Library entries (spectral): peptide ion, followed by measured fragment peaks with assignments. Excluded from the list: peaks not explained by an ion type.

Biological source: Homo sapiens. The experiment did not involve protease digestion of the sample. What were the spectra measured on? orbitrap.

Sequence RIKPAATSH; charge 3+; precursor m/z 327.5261
[70.066,100] [imm(P)]
[74.061,4] [imm(T)]
[84.081,15] [imm(K-NH3)]
[86.097,9] [imm(L/I)]
[110.071,45] [imm(H)]
[112.087,8] [imm(R-NH3)]
[141.102,10] [PA-CO internal]
[156.077,59] [y1+]
[169.096,6] [PA internal]
[225.098,10] [y2-H2O+]
[240.133,3] [PAA internal]
[242.197,16] [a2+]
[243.109,21] [y2+]
[270.193,14] [b2+]
[321.521,4] [prec-H2O+++]
[344.156,11] [y3+]
[381.259,9] [b3-NH3+]
[397.180,6] [y4-H2O+]
[398.287,57] [b3+]
[415.194,26] [y4+]
[468.219,5] [y5-H2O+]
[486.229,29] [y5+]
[495.338,19] [b4+]
[538.380,29] [a5+]
[566.376,7] [b5+]
[583.286,42] [y6+]
[980.558,96] [prec+]
Assignment confidence: 99%

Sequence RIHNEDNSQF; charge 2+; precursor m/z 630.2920
[87.056,2] [imm(N)]
[101.071,19] [imm(Q)]
[110.071,2] [imm(H)]
[112.087,4] [imm(R-NH3)]
[120.081,20] [imm(F)]
[166.086,13] [y1+]
[216.098,10] [SQ internal]
[242.197,5] [a2+]
[270.192,8] [b2+]
[276.134,14] [y2-H2O+]
[277.117,19] [y2-NH3+]
[294.145,4] [y2+]
[364.148,4] [y3-NH3+]
[379.255,3] [a3+]
[389.241,2] [b3-H2O+]
[407.251,31] [b3+]
[521.295,11] [b4+]
[538.748,5] [b9-H2O++]
[539.245,10] [b9-NH3++]
[621.781,2] [prec-NH3++]
[650.337,26] [b5+]
[748.339,2] [b6-NH3+]
[765.364,74] [b6+]
[862.385,11] [b7-NH3+]
[879.404,100] [b7+]
[938.445,22] [a8+]
[948.431,79] [b8-H2O+]
[966.440,73] [b8+]
[1094.494,19] [b9+]
Assignment confidence: 99%